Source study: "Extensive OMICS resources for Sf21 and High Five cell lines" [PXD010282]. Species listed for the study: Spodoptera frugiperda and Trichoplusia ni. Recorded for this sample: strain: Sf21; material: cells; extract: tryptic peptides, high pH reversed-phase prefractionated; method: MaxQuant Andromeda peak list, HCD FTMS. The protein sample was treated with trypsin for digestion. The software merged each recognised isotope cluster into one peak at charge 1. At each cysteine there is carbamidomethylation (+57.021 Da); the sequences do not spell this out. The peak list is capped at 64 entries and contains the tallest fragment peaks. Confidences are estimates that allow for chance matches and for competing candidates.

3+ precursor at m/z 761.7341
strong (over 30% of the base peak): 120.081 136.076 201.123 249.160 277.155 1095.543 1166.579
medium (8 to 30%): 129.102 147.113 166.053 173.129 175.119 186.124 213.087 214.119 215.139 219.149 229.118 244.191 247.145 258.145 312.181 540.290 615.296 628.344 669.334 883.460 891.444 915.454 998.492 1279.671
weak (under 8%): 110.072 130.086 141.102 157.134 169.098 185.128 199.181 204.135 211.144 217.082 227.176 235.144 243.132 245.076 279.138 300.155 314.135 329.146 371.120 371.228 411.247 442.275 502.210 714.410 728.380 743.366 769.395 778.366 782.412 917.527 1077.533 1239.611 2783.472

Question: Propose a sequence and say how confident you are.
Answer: YLIDESGLLIAPDTLEEVHR
Assignment confidence: confident, 99%

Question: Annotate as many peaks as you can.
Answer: imm. H (110.072), imm. Y (136.076), internal AP-CO (141.102), internal IA-CO (157.134), internal AP (169.098), y1 (175.119), internal IA (185.128), internal LI-CO (199.181), internal ID-CO (201.123), internal PD (213.087), internal TL (215.139), internal ES (217.082), internal LI (227.176), internal ID (229.118), internal LE (243.132), internal DE (245.076), a2 (249.160), internal SGL (258.145), b2 (277.155), y2 (312.181), internal PDT (314.135), internal SGLL (371.228), y3 (411.247), y4 (540.290), y5 (669.334), b7 (778.366), y6 (782.412), y7 (883.460), b8 (891.444), y8 (998.492), y9-H2O (1077.533), y9 (1095.543), y10 (1166.579), y11 (1279.671)

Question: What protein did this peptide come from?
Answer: Ribonuclease 3 (A0A2P1DM67, Spodoptera frugiperda), residues 637 to 656; the same sequence is also encoded elsewhere (other genes: 2).

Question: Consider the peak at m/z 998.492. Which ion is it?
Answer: The m/z 998.492 peak is y8, meaning the last 8 residues (DTLEEVHR), charge 1+.

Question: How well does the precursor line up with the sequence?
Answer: The mass error is +0.5 ppm, as the calculated m/z is 761.7338.

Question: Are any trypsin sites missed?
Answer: No.